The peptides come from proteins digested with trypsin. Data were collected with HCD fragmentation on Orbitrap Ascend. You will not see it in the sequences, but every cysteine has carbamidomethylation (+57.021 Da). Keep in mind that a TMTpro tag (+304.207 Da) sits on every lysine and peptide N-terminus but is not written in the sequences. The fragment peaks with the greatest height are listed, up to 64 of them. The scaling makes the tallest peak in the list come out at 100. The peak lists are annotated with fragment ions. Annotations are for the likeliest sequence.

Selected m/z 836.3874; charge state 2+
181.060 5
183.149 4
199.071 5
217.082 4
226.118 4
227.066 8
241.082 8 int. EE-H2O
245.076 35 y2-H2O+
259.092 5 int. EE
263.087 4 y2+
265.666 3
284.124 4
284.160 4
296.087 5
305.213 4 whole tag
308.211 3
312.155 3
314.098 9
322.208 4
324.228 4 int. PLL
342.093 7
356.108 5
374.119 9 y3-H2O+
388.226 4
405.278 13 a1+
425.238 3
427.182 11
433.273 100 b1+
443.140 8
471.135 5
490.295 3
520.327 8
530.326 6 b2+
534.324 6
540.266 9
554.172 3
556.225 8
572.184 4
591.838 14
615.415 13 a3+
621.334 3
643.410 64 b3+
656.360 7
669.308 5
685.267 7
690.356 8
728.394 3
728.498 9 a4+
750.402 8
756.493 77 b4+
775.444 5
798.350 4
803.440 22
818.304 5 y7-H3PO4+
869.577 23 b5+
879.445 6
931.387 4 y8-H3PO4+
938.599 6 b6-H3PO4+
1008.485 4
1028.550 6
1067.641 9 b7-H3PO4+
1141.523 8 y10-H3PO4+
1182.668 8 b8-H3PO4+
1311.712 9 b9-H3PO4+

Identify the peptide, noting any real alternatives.
QPLLLS(ph)EDEED
Chance of being right: 99%